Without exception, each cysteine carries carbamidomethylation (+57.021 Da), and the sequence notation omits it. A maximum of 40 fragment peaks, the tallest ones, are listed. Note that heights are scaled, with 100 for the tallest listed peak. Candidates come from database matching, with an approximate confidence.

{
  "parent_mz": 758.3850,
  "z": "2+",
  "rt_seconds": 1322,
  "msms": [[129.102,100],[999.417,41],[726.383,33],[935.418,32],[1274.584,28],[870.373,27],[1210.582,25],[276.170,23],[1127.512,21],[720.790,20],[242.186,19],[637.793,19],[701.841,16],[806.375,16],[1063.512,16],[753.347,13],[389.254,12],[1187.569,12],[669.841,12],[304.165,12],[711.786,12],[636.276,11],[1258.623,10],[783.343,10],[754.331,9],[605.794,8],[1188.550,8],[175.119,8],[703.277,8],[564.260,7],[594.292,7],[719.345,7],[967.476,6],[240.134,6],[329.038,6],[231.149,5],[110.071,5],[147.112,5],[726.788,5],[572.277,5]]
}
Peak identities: 999.417: y(8), 726.383: precursor-CH4SO 2+, 935.418: y(8)-CH4SO, 1274.584: y(10), 870.373: y(7), 1210.582: b(10)-NH3, 1127.512: y(9), 242.186: b(2), 637.793: y(10) 2+, 701.841: y(11) 2+, 806.375: y(7)-CH4SO, 1063.512: y(9)-CH4SO, 389.254: b(3), 669.841: y(11)-CH4SO 2+, 636.276: y(5), 783.343: y(6), 605.794: b(10)-NH3 2+, 175.119: y(1), 564.260: y(9) 2+, 719.345: y(6)-CH4SO, 572.277: y(5)-CH4SO
Proposed peptides:
#1 IKFKESFAEM(+15.99)NR (99%)
Modified residues: oxidation on M10; Chemical formula: C67H106N18O20S; Calculated monoisotopic mass: 1514.7551 Da; Error: +0.2 ppm; Bonds covered: 8 of 11; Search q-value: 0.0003

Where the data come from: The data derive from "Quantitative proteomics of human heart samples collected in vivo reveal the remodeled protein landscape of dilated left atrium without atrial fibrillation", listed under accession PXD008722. The biological source of the sample is Homo sapiens. Recorded for this sample: material: right atrium biopsy; clinical group: mitral valve regurgitation; fraction: 3. Digest: trypsin. Recorded with HCD fragmentation (instrument: Q Exactive).